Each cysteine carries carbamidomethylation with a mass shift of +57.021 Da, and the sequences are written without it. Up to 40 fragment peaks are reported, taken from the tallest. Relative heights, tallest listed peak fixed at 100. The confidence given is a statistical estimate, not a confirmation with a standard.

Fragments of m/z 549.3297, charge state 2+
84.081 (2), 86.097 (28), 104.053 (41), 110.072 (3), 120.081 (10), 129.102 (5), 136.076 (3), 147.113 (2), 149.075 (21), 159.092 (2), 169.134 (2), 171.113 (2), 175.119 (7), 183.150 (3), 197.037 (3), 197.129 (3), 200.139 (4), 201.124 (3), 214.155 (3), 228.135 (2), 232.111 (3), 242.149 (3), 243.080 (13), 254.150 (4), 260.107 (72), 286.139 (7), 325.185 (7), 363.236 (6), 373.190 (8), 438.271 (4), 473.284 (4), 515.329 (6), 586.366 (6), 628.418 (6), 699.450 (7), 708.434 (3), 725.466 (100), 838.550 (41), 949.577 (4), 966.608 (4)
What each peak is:
- y1, 175.12
- y4, 515.33
- y5, 628.42
- y6, 725.47
- y6++, 363.24
- y7, 838.55
- y8, 966.61
- b2, 260.11
- b3, 373.19
- y6-NH3, 708.43
- y8-NH3, 949.58
- b2-NH3, 243.08
- a2, 232.11
- internal-LN-CO, 200.14
- internal-QL-CO, 214.16
- internal-LN, 228.14
- internal-QL, 242.15
- internal-PLN, 325.19
- internal-LPLN, 438.27
- immonium L/I, 86.10
- immonium M, 104.05
Top hit: MQLPLNIIR
ID confidence: 99%
Modified residues: none
Calculated monoisotopic mass: 1096.6427 Da
Explained intensity: 80%
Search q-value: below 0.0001
Source protein: DNA-directed RNA polymerase subunit (SMACR_05005, A0A8S9A4X7)
Protein positions: 972-980
Protein's organism: Sordaria macrospora

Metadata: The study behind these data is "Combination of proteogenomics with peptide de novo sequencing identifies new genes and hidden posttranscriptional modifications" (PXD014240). This one is from Sordaria macrospora. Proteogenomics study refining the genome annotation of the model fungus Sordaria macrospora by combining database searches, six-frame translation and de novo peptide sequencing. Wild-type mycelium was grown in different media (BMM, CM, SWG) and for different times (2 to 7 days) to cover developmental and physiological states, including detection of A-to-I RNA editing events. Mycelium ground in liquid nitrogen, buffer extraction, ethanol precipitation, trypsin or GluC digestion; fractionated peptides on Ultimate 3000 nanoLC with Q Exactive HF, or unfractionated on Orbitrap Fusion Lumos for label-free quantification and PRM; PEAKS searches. Conditions of this sample: strain: R19027 (wild type); genotype: wild type; genome: PRJNA391581; material: mycelium; time: 7 days; medium: BMM liquid medium; method: trypsin digestion, pH 8. Digestion protease: trypsin.